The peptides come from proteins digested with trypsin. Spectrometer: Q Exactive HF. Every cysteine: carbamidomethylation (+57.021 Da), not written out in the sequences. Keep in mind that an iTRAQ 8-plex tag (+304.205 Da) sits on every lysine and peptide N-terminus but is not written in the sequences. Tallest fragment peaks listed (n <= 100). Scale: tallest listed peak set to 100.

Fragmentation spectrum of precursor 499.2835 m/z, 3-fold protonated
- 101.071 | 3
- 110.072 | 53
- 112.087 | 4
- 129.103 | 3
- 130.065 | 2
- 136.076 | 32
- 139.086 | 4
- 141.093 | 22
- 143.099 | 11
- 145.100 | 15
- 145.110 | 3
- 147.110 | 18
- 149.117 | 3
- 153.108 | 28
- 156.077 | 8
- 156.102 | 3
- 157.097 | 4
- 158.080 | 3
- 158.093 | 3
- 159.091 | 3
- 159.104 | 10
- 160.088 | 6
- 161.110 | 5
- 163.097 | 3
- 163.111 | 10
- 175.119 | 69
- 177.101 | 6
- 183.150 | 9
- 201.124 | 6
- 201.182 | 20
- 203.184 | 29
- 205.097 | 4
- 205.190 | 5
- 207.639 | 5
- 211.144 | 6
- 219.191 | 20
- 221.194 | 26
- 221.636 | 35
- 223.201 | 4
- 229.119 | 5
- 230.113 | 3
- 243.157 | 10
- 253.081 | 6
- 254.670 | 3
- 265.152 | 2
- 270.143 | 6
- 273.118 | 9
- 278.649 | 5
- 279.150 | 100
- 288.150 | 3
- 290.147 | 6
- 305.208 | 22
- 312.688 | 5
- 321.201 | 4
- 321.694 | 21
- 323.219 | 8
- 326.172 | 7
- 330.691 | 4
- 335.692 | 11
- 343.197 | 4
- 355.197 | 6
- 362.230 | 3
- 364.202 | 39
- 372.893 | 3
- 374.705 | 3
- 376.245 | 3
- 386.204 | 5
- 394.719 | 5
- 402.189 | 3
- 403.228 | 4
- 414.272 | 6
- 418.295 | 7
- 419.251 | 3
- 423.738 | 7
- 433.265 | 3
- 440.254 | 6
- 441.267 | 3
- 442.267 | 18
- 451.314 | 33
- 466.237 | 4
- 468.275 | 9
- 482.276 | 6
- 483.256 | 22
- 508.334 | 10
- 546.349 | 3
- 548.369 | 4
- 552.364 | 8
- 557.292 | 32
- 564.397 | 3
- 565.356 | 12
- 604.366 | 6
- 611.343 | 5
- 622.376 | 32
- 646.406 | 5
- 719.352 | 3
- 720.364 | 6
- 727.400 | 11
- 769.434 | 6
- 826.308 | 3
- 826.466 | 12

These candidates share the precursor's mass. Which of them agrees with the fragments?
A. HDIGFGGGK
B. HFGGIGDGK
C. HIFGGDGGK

Best fit: A

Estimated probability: 0.99
Ion assignments: 451.314: y1, 508.334: y2, 254.670: y2++, 565.356: y3, 622.376: y4, 769.434: y5, 826.466: y6, 442.267: b1, 221.636: b1++, 557.292: b2, 279.150: b2++, 335.692: b3++, 727.400: b4, 364.202: b4++, 604.366: y4-H2O, 270.143: b2-H2O++, 355.197: b4-H2O++, 414.272: a1, 110.072: imm(H), 305.208: intact tag